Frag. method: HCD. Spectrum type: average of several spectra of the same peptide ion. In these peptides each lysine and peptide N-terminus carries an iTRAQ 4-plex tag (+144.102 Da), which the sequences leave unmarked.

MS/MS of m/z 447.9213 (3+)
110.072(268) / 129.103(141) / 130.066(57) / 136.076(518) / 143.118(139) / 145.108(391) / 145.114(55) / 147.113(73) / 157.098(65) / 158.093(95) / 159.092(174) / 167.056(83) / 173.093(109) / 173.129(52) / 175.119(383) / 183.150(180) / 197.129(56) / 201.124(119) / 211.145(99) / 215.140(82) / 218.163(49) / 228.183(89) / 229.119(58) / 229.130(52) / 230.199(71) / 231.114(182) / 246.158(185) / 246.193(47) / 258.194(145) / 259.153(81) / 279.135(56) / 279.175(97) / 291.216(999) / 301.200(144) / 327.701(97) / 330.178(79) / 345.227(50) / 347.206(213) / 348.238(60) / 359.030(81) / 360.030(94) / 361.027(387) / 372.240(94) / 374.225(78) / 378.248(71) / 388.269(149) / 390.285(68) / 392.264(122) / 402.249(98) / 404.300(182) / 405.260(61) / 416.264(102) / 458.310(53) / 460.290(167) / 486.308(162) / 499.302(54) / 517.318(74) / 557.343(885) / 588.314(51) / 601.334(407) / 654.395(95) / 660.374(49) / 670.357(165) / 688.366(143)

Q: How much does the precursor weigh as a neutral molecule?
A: M = (m/z − 1.00728) × 3 = 1340.742 Da.

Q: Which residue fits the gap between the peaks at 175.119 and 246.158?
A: The spacing comes out at 71.039. That corresponds to alanine (A), residue mass 71.037.

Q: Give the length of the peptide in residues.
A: Number of residues: 11.

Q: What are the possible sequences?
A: {"LDIDSPPITAR": "99%"}

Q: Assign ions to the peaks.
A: 557.343 (y5) | 601.334 (b4) | 145.108 (tag ion) | 175.119 (y1) | 347.206 (y3) | 246.158 (y2) | 460.290 (y4) | 670.357 (b5-H2O) | 486.308 (b3) | 258.194 (b1) | 688.366 (b5) | 327.701 (y6++) | 279.175 (y5++) | 654.395 (y6) | 158.093 (y1-NH3) | 330.178 (y3-NH3) | 230.199 (a1) | 458.310 (a3) | 229.130 (y2-NH3) | 345.227 (a2) | 660.374 (a5)

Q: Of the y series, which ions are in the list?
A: y1, y2, y3, y4, y5 and y6.

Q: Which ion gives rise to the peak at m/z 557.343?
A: m/z 557.343 is labelled y5, which refers to the last 5 residues (PITAR), charge 1+.

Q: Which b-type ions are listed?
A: b1, b3, b4 and b5.